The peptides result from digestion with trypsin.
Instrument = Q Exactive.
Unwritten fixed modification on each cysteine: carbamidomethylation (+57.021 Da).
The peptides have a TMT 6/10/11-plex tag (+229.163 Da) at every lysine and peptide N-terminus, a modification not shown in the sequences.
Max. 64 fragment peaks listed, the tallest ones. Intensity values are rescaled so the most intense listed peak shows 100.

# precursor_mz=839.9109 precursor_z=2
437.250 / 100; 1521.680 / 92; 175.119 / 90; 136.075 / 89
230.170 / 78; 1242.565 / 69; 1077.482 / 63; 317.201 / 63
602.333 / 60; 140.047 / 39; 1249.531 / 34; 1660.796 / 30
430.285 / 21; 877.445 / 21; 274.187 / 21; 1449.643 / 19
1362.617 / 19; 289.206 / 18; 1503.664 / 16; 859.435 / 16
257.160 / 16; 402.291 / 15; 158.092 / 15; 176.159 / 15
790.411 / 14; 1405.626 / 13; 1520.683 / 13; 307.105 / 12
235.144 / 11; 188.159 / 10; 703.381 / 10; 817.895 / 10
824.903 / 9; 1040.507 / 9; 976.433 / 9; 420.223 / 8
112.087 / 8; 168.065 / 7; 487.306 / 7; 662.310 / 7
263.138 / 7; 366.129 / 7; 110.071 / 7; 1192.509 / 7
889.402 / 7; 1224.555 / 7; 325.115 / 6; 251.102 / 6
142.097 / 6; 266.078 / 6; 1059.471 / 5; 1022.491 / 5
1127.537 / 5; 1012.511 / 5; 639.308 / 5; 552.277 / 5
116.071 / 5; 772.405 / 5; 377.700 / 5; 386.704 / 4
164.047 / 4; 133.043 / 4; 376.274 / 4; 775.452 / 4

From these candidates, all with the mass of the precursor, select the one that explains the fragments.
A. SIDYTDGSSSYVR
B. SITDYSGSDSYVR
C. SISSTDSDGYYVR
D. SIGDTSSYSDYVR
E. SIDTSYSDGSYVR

D
Counting the matched b and y ions gives 9 for A, 11 for B, 10 for C, 22 for D and 9 for E.

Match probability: 0.99
Fragment matches: y3 = 437.250, y1 = 175.119, immonium Y = 136.075, cleaved tag = 230.170, b10 = 1242.565, y9 = 1077.482, b1 = 317.201, b4 = 602.333, y11 = 1249.531, b2 = 430.285, b7 = 877.445, y2 = 274.187, y12 = 1362.617, a1 = 289.206, b7-H2O = 859.435, y2-NH3 = 257.160, a2 = 402.291, y1-NH3 = 158.092, b6 = 790.411, b11 = 1405.626, YV-CO internal = 235.144, b5 = 703.381, b8 = 1040.507, y8 = 976.433, y3-NH3 = 420.223, immonium R-NH3 = 112.087, b3 = 487.306, YV internal = 263.138, YSD internal = 366.129, y10 = 1192.509, y7 = 889.402, b10-H2O = 1224.555, SY internal = 251.102, y9-H2O = 1059.471, b8-H2O = 1022.491, b9 = 1127.537, a8 = 1012.511, y5 = 639.308, y4 = 552.277, b6-H2O = 772.405